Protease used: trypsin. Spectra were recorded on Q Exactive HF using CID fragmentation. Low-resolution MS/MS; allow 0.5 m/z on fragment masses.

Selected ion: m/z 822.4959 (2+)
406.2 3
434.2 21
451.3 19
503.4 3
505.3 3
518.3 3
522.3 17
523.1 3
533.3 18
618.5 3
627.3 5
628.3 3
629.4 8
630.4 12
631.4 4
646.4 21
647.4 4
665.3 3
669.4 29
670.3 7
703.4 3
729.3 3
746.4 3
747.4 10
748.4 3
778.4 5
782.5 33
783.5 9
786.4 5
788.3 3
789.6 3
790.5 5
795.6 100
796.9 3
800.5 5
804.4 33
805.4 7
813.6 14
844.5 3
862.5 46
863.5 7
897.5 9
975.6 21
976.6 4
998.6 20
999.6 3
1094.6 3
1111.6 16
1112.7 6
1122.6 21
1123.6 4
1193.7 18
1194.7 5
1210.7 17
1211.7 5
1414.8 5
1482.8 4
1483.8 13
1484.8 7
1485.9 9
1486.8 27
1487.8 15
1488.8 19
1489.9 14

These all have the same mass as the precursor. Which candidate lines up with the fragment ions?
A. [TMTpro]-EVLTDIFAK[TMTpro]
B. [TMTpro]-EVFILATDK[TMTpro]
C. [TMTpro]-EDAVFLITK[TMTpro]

A
Matched ions (b and y): 16 for A, 6 for B and 6 for C.

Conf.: confident, 99%
Fragment assignments: 451.3: y1; 522.3: y2; 669.4: y3; 782.5: y4; 897.5: y5; 998.6: y6; 1111.6: y7; 1210.7: y8; 434.2: b1; 533.3: b2; 646.4: b3; 747.4: b4; 862.5: b5; 975.6: b6; 1122.6: b7; 1193.7: b8; 629.4: b3-NH3; 729.3: b4-H2O; 844.5: b5-H2O; 406.2: a1; 618.5: a3; 813.6: prec-H2O++; 523.1: y2 M+1; 647.4: b3 M+1; 670.3: y3 M+1; 748.4: b4 M+1; 783.5: y4 M+1; 863.5: b5 M+1; 976.6: b6 M+1; 999.6: y6 M+1; 1112.7: y7 M+1; 1123.6: b7 M+1; 1194.7: b8 M+1; 1211.7: y8 M+1